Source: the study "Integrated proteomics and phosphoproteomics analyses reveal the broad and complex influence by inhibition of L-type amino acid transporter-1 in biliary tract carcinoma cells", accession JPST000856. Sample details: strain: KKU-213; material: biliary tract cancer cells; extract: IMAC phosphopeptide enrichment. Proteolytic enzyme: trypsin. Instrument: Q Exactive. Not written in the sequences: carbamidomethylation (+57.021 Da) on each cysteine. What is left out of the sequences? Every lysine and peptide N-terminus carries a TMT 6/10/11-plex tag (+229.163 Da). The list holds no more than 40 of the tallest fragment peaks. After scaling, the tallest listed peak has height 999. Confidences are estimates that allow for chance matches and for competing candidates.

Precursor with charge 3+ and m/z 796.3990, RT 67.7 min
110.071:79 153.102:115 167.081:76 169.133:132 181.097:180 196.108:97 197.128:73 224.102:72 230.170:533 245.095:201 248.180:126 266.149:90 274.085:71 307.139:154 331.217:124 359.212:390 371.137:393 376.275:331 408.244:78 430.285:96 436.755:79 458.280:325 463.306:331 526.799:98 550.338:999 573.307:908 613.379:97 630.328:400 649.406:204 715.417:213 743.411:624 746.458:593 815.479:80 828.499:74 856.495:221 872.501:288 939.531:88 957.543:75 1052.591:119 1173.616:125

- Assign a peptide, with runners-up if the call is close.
  1. EVDGLLTSEPM[+15.9949]GS[+79.9663]PVSSK: 99%

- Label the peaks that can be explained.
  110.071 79 unknown
153.102 115 unknown
167.081 76 unknown
169.133 132 int. PV-CO
181.097 180 unknown
196.108 97 unknown
197.128 73 int. PV
224.102 72 unknown
230.170 533 tag ion
245.095 201 int. PM[+15.9949]
248.180 126 unknown
266.149 90 unknown
274.085 71 unknown
307.139 154 unknown
331.217 124 a1
359.212 390 b1
371.137 393 unknown
376.275 331 y1
408.244 78 y6-H3PO4^2
430.285 96 a2
436.755 79 y7-H3PO4^2
458.280 325 b2
463.306 331 y2
526.799 98 unknown
550.338 999 y3
573.307 908 b3
613.379 97 unknown
630.328 400 b4
649.406 204 y4
715.417 213 a5
743.411 624 b5
746.458 593 y5
815.479 80 y6-H3PO4
828.499 74 a6
856.495 221 b6
872.501 288 y7-H3PO4
939.531 88 b7-H2O
957.543 75 b7
1052.591 119 unknown
1173.616 125 b9

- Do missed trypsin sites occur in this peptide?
  None were missed.

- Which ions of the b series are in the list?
  b1, b2, b3, b4, b5, b6, b7 and b9.

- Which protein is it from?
  Ataxin-2-like protein (ATXN2L, Q8WWM7), residues 582 to 599.

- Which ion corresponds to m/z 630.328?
  m/z 630.328 corresponds to b4, i.e. the first 4 residues (EVDG), charge 1+.